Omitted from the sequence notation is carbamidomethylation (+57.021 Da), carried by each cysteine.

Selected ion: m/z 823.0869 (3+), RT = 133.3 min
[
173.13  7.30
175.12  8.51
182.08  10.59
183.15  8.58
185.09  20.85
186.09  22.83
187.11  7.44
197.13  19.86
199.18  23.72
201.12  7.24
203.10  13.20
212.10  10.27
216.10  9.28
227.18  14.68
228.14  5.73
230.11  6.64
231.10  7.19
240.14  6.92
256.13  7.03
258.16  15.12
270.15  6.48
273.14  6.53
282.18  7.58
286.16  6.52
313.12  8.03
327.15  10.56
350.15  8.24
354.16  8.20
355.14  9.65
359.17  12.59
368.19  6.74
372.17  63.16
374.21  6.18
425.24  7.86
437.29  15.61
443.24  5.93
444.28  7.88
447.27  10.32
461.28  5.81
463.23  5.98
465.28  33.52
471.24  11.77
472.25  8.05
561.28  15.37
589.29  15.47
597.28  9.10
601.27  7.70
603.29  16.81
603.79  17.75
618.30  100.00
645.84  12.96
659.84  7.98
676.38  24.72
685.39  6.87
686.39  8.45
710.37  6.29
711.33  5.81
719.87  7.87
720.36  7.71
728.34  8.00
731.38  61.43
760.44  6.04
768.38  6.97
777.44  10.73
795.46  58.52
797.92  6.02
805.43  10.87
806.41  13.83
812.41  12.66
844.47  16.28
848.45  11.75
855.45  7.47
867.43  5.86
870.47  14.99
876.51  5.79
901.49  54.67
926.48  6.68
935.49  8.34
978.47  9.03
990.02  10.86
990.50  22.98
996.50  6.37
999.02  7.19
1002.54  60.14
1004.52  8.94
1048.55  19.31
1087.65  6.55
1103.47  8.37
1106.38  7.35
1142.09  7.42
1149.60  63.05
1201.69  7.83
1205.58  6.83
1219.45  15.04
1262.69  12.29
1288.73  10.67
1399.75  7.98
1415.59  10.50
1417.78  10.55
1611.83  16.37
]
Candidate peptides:
1. ANWVQEKPDHLFTGLIGGTNNR | 99%
PTMs: none; Formula: C109H167N33O33; Measured neutral mass: 2466.239 Da; Specificity: one end was not made by the enzyme
Marked peaks: 175.12 -> y1+; 186.09 -> b2+; 199.18 -> LI-CO internal; 216.10 -> TN internal; 227.18 -> LI internal; 228.14 -> VQ internal; 258.16 -> WV-CO internal; 286.16 -> WV internal; 350.15 -> PDH internal; 354.16 -> b3-H2O+; 355.14 -> b3-NH3+; 372.17 -> b3+; 443.24 -> a4+; 463.23 -> PDHL internal; 471.24 -> b4+; 561.28 -> y5+; 601.27 -> y6-NH3+; 603.29 -> b10++; 603.79 -> b10++ isotope; 618.30 -> y6+; 659.84 -> b11++; 728.34 -> b6+; 731.38 -> y7+; 797.92 -> y15-NH3++; 806.41 -> y15++; 812.41 -> b14++; 844.47 -> y8+; 870.47 -> y16++; 901.49 -> y9+; 926.48 -> y17-NH3++; 935.49 -> b8-H2O+; 990.02 -> y18-H2O++; 990.50 -> y18-NH3++; 999.02 -> y18++; 1002.54 -> y10+; 1048.55 -> y19++; 1149.60 -> y11+; 1205.58 -> b10+; 1262.69 -> y12+; 1399.75 -> y13+; 1611.83 -> y15+

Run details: Cleavage enzyme: trypsin. Spectra were recorded on Q Exactive HF using HCD fragmentation.